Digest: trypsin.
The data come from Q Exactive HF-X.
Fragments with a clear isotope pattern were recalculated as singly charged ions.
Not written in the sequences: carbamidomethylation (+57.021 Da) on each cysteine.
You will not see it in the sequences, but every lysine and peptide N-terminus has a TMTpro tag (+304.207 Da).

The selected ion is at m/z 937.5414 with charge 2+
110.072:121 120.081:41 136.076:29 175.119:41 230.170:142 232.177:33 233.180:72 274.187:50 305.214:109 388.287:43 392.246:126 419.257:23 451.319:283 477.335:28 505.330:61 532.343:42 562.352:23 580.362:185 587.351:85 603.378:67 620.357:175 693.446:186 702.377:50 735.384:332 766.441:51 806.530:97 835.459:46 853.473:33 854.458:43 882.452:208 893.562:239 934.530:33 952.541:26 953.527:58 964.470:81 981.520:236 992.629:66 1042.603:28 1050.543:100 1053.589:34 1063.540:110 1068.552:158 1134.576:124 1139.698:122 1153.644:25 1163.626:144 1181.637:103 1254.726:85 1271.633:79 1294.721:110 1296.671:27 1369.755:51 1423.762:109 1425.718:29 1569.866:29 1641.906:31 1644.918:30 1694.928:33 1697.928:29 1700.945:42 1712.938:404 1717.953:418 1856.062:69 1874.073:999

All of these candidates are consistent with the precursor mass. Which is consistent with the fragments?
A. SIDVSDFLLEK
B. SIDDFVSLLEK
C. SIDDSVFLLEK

Candidate B, SIDDFVSLLEK. Matched b and y ions stand at 13 for A, 19 for B and 15 for C.

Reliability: 99%
Peak annotations:
- 451.32: y1
- 580.36: y2
- 693.45: y3
- 806.53: y4
- 893.56: y5
- 992.63: y6
- 1139.70: y7
- 1254.73: y8
- 1369.76: y9
- 392.25: b1
- 505.33: b2
- 620.36: b3
- 735.38: b4
- 882.45: b5
- 981.52: b6
- 1068.55: b7
- 1181.64: b8
- 1294.72: b9
- 1423.76: b10
- 562.35: y2-H2O
- 1050.54: b7-H2O
- 1163.63: b8-H2O
- 477.34: a2
- 854.46: a5
- 953.53: a6
- 1153.64: a8
- 1874.07: precursor
- 120.08: imm(F)
- 305.21: whole tag